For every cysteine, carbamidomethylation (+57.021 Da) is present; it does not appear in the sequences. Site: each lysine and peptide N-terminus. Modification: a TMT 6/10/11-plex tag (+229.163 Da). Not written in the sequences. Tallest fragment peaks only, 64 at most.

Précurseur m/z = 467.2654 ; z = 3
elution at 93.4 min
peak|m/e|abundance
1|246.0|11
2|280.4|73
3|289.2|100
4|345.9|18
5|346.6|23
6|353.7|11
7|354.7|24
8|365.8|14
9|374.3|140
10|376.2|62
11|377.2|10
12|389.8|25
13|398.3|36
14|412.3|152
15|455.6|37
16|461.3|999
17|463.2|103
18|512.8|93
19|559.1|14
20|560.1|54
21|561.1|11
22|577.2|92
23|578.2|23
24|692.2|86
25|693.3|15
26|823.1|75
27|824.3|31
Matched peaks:
376.2	y1
463.2	y2
577.2	y3
289.2	y3++
354.7	y4++
692.2	b3
412.3	b4++
512.8	b6++
560.1	y3-NH3
461.3	prec-H2O+++
377.2	y1 iso1
561.1	y3-NH3 iso1
578.2	y3 iso1
693.3	b3 iso1
Call: IYWMNSK
Certainty: 95%
Elemental formula: C60[13C]8H104N12[15N]2O15S
Calculated mass: 1398.7735 Da
Mass error: +0.6 ppm
Explained intensity: 78%
Bond coverage: 4 of 6
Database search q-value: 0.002
Residues the ladder does not order: I1-W3

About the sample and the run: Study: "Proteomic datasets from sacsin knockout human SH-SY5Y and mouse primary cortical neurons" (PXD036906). The sample analysed here came from Mus musculus. Peptides were produced with trypsin as the protease. Fragmentation = CID. MS2 resolution: low (0.5 m/z tolerance).